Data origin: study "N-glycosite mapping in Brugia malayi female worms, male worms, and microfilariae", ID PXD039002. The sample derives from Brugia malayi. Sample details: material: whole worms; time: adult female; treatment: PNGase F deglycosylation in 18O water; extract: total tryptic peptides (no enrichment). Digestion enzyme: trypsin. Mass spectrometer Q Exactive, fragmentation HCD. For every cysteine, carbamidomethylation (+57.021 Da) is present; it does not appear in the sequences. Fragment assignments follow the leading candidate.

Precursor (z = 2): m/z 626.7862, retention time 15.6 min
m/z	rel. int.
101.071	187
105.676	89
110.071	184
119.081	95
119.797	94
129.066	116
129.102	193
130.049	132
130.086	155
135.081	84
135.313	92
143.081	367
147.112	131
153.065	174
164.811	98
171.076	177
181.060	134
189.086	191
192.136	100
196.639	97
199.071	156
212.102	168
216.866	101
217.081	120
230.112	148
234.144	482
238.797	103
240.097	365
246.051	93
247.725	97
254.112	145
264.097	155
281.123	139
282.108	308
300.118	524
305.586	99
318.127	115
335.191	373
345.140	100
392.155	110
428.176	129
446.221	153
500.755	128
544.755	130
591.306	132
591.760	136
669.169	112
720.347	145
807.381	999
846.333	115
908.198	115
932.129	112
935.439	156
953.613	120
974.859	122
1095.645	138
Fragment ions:
ion	m/z
imm Q	101.071
y1-18	129.102
b1	130.049
y1-17	130.086
y1	147.112
a2	189.086
b2-18	199.071
int TQ-18	212.102
b2	217.081
int TQ	230.112
y2	234.144
b3-18	300.118
b3	318.127
y3	335.191
int QSE	345.140
b4-18	428.176
y4-17	446.221
y5	591.306
y6	720.347
y7	807.381
y8	935.439
ID: [Acetyl]-SSTQSEQQTSK [confident]
PTMs: acetylation on the N-terminus | Monoisotopic mass: 1251.5579 Da | Precursor error: -0.0 ppm | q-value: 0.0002 | Protein: 26S protease regulatory subunit 6A, putative (bma-rpt-5, A0A0K0JEX2) | Residues: 2-12 | Organism: Brugia malayi | Precursor neutral mass: 1251.558 Da | Stretches of unproven order: none